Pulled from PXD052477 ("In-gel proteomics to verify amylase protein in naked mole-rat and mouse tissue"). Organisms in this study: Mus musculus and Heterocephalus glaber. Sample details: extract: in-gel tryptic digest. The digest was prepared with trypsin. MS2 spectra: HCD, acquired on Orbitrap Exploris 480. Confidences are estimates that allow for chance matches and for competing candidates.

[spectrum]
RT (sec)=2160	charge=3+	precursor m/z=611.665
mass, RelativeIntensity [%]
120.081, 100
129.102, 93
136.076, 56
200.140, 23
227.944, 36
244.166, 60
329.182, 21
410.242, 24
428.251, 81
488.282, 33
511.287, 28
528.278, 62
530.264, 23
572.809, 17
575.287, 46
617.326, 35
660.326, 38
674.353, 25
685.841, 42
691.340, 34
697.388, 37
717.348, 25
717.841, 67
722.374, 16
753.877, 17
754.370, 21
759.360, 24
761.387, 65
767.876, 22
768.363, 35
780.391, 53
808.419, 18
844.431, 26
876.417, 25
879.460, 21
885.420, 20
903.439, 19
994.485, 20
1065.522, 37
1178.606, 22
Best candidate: AKEPTKLADVYQ[Deamidated]AELR
Estimated confidence: secure
Alternatives: nothing close
Bonds covered: 9 of 15; Neutral mass: 1831.973 Da; Order not shown by the fragments: A1-K2, P4-K6, A13-R16
What each peak is:
* 428.25 = int KLAD
* 136.08 = immonium Y
* 780.39 = y6
* 1065.52 = y9
* 617.33 = y5
* 488.28 = y4
* 200.14 = b2
* 1178.61 = y10
* 879.46 = y7
* 329.18 = b3
* 994.49 = y8
* 808.42 = y14-H2O²⁺